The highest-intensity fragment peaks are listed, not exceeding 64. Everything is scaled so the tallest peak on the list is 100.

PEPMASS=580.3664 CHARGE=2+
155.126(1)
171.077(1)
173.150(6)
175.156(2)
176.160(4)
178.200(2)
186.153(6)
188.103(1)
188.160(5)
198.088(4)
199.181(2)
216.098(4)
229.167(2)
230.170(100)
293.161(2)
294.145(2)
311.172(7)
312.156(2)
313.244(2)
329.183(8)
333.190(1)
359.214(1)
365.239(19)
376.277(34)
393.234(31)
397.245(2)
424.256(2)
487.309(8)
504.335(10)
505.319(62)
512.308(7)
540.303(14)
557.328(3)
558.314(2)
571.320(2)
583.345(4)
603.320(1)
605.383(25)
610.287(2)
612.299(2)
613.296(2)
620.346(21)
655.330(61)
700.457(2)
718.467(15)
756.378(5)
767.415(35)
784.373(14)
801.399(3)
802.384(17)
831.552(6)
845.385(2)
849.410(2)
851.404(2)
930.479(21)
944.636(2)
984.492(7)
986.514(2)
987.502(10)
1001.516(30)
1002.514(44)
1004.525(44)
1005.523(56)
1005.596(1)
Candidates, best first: {"QSLLLTQK[TMT6plex]": 0.99}
Modifications: a TMT 6/10/11-plex tag on K8
Monoisotopic mass: 1158.7175 Da
Intensity explained: 29%
Bond coverage: 6 of 7
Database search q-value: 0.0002
Observed mass: 1158.718 Da
Order not shown by the fragments: Q1-S2
Assignments:
mz,ion
188.103,a2
198.088,b2-H2O
216.098,b2
230.170,cleaved tag
311.172,b3-H2O
312.156,b3-NH3
329.183,b3
376.277,y1
424.256,b4-H2O
487.309,y2-NH3
504.335,y2
605.383,y3
700.457,y4-H2O
718.467,y4
831.552,y5
944.636,y6

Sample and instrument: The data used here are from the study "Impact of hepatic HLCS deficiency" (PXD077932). The sample was obtained from Mus musculus. Sample conditions: run type: fraction series; material: liver; genotype: Hlcs floxed; time: 24 h fasted; tmt mix: eGFP-injected control and iCre-injected Hlcs liver knockout; fraction: 2. The peptides result from digestion with trypsin. Instrument: Orbitrap Fusion Lumos; fragmentation: HCD.